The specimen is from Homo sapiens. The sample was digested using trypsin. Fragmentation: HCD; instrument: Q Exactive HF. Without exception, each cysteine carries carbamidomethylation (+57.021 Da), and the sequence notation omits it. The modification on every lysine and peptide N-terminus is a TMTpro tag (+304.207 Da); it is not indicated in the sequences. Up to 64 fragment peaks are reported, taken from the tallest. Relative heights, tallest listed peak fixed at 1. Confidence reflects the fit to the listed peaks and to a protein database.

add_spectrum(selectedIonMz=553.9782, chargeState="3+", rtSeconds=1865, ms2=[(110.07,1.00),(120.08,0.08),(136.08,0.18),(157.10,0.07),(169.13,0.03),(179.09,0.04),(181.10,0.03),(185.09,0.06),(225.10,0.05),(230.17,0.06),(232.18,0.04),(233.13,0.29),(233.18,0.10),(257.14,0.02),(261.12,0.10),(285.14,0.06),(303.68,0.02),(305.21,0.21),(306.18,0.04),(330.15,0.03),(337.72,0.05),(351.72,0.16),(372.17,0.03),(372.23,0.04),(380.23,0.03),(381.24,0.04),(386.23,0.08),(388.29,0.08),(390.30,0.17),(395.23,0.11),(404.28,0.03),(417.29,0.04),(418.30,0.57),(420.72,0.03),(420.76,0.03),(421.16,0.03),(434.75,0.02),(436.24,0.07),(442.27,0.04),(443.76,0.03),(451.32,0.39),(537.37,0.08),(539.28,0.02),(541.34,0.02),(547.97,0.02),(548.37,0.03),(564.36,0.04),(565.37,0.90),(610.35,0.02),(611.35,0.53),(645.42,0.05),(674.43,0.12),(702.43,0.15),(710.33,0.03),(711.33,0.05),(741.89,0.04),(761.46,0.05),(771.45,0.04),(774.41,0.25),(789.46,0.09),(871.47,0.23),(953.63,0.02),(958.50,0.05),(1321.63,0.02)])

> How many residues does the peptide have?
8 residues in total.

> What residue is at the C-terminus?
Lysine, written K.

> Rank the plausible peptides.
IFHSPYCK
Assignment confidence: confident

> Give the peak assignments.
110.07 = immonium H; 120.08 = immonium F; 136.08 = immonium Y; 157.10 = int(SP-CO); 185.09 = int(SP); 225.10 = int(HS); 233.13 = int(PY-CO); 257.14 = int(FH-CO); 261.12 = int(PY); 285.14 = int(FH); 305.21 = intact tag; 306.18 = y2++; 351.72 = b3++; 372.17 = int(FHS); 386.23 = b4-H2O++; 390.30 = a1+; 395.23 = b4++; 418.30 = b1+; 421.16 = int(PYC); 434.75 = b5-H2O++; 436.24 = y4++; 443.76 = b5++; 451.32 = y1+; 537.37 = a2+; 539.28 = y6-H2O++; 547.97 = parent-H2O+++; 565.37 = b2+; 611.35 = y2+; 674.43 = a3+; 702.43 = b3+; 761.46 = a4+; 771.45 = b4-H2O+; 774.41 = y3+; 789.46 = b4+; 871.47 = y4+; 958.50 = y5+

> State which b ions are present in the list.
b1, b2, b3, b4 and b5.

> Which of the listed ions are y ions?
y1, y2, y3, y4 and y5.

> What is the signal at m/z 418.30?
m/z: 418.30 | Ion: b1+ | Description: the first residue (I), charge 1+

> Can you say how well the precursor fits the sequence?
The calculated m/z is 553.9773, so the error is +1.7 ppm.